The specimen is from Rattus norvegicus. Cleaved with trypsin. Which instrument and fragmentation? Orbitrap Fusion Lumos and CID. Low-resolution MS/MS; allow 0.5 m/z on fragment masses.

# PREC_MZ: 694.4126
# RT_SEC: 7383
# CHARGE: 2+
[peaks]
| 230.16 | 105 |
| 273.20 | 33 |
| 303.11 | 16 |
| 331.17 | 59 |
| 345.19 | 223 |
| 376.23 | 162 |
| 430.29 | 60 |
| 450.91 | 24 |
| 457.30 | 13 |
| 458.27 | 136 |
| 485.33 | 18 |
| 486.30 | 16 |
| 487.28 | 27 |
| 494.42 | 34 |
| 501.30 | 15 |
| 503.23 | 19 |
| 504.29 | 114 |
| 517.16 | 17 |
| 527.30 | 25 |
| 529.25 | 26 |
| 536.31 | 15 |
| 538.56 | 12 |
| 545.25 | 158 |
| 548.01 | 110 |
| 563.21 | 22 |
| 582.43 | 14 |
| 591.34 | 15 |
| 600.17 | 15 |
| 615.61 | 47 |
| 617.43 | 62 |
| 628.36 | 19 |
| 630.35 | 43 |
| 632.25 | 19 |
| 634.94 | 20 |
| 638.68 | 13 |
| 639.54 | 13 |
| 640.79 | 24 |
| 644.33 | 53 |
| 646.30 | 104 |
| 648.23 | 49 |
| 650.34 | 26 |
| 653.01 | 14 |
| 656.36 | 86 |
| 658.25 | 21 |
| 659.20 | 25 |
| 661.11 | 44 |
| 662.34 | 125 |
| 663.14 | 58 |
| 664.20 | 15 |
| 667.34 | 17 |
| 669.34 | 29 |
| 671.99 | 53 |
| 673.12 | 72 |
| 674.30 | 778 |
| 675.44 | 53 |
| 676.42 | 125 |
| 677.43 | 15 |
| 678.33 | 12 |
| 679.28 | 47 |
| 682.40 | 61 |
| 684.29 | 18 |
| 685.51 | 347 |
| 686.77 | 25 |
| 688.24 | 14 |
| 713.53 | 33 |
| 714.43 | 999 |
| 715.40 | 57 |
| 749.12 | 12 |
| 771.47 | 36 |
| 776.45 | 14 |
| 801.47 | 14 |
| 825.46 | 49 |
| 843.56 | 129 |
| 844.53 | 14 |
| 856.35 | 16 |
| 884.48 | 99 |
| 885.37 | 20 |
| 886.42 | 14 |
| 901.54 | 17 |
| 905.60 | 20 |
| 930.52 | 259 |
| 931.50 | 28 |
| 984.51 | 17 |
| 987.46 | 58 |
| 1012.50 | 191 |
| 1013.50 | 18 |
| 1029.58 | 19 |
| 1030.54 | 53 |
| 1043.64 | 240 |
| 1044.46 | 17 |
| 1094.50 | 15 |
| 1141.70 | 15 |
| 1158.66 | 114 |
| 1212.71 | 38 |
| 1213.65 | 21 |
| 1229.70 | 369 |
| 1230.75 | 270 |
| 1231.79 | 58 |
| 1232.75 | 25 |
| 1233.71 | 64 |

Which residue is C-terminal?
K (lysine).

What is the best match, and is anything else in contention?
[+229.1629]-DLSEPLQK[+229.1629] [0.99]

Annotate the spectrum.
y1 = 376.23 | y2 = 504.29 | y3 = 617.43 | y4 = 714.43 | y5 = 843.56 | y6 = 930.52 | y7 = 1043.64 | b1 = 345.19 | b2 = 458.27 | b3 = 545.25 | b4 = 674.30 | b5 = 771.47 | b6 = 884.48 | b7 = 1012.50 | y2-NH3 = 487.28 | y5-H2O = 825.46 | b3-H2O = 527.30 | b4-H2O = 656.36 | a2 = 430.29 | a4 = 646.30 | parent-H2O(2+) = 685.51 | b4 iso1 = 675.44 | y4 iso1 = 715.40 | y5 iso1 = 844.53 | b6 iso1 = 885.37 | y6 iso1 = 931.50 | b7 iso1 = 1013.50 | y7 iso1 = 1044.46

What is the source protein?
Bcl2-like 13 (Bcl2l13, A0A8I6ABQ2), residues 114 to 121 (not unique: other genes encoding it, 1).